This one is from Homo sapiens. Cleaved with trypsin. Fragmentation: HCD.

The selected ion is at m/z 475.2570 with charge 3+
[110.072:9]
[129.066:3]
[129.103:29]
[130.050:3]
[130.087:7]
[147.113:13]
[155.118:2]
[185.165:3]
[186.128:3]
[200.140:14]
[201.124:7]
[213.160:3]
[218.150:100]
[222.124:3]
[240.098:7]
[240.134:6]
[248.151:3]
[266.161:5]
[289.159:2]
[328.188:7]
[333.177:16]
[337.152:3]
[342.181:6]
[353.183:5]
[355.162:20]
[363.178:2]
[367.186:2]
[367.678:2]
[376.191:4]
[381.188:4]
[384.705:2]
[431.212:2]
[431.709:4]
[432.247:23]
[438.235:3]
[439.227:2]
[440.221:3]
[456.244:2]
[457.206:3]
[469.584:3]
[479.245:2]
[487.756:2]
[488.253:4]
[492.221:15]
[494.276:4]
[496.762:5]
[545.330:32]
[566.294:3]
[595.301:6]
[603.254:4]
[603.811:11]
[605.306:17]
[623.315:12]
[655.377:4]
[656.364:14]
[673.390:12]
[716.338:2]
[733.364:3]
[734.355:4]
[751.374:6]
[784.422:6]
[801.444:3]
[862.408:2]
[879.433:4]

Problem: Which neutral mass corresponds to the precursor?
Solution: Applying (m/z − 1.00728) × 3 yields 1422.749 Da.

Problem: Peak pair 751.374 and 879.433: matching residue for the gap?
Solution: The step is 128.059; glutamine (Q) has residue mass 128.059 and matches it.

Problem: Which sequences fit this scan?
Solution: {"HKDLQ(+0.98)QQLVDAK": 0.99}

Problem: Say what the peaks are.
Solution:
218.150	y2
545.330	y5
129.103	y1-H2O
432.247	y4
605.306	b5-H2O
333.177	y3
656.364	y6-NH3
200.140	y2-H2O
147.113	y1
623.315	b5
673.390	y6
603.811	b10^2
110.072	immonium H
201.124	y2-NH3
130.087	y1-NH3
328.188	int(LVD)
595.301	b10-NH3^2
751.374	b6
784.422	y7-NH3
266.161	b2
496.762	b8^2
431.709	b7-NH3^2
494.276	b4
879.433	b7
734.355	b6-NH3
655.377	y6-H2O
381.188	b3
488.253	b8-NH3^2
376.191	b6^2
801.444	y7
440.221	b7^2
733.364	b6-H2O
185.165	int(LV-CO)
248.151	b2-H2O
213.160	int(LV)
469.584	p-NH3^3
487.756	b8-H2O^2
431.212	b7-H2O^2
367.186	b6-H2O^2
456.244	int(QLVD)
363.178	b3-H2O
367.678	b6-NH3^2
862.408	b7-NH3

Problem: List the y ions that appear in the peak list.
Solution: y1, y2, y3, y4, y5, y6 and y7.

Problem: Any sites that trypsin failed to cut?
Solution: 1 altogether: after K2.

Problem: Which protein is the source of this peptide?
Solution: Alpha-taxilin (TXLNA, P40222), residues 329 to 340.